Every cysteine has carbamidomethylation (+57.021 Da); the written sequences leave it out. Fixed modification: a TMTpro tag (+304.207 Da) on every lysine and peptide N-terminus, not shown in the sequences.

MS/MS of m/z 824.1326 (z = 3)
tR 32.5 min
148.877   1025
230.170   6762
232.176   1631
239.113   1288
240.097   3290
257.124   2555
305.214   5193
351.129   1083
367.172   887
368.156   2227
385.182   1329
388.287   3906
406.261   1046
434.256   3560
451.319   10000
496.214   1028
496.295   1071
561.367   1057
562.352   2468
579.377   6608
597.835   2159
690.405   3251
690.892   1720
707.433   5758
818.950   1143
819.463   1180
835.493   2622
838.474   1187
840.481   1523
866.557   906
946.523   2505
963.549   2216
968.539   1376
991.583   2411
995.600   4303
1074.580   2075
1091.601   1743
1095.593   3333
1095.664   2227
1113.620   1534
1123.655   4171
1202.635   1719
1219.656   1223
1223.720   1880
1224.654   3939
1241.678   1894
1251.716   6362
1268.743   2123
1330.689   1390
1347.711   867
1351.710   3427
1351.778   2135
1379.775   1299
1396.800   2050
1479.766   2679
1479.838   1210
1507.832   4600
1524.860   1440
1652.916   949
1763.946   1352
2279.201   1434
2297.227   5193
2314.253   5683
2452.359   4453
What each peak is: int QQ 257.124 | cleaved tag 305.214 | int QQQ 385.182 | a1 406.261 | b1 434.256 | y1 451.319 | y2-H2O 561.367 | y2-NH3 562.352 | y2 579.377 | int KEQ 690.405 | y3 707.433 | y4 835.493 | b2 866.557 | y5 963.549 | b3 995.600 | y6-NH3 1074.580 | y6 1091.601 | a4 1095.664 | b4 1123.655 | y7-NH3 1202.635 | a5 1223.720 | b5 1251.716 | y8-NH3 1330.689 | a6 1351.778 | b6 1379.775 | a7 1479.838 | b7 1507.832 | b9 1763.946
Assignment: EKEQQQQQQQQK
Certainty: high
Modifications: only the fixed ones
Formula: C86[13C]21H179N25[15N]6O34
Precursor error: +0.1 ppm
Explained intensity: 51%
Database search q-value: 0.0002
Source protein: ATP-binding cassette sub-family F member 1 (Abcf1, Q6P542)
Precursor neutral mass: 2469.376 Da

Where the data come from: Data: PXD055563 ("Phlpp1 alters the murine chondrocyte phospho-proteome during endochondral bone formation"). Sample species: Mus musculus. Proteolysis: trypsin. The mass spectrometer was Orbitrap Fusion Lumos.